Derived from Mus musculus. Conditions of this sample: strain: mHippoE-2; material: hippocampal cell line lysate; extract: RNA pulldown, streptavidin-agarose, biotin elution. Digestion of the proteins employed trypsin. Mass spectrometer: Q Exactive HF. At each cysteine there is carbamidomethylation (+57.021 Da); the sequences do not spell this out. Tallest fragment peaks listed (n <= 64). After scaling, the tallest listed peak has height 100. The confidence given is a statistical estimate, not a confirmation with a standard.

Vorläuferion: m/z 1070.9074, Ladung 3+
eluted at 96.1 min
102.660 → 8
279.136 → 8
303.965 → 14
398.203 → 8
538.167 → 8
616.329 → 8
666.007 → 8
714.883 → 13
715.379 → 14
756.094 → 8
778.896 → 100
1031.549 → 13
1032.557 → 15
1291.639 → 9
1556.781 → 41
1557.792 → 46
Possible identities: {"TPPPPSPLPFPTQAILPPAPSSYFSHPTIR": 0.60, "another sequence or form": 0.40}
Explained peaks:
1291.639  y11
1556.781  y14
778.896  y14(2+)
1031.549  b10
398.203  int. PTQA
1032.557  b10 iso1
1557.792  y14 iso1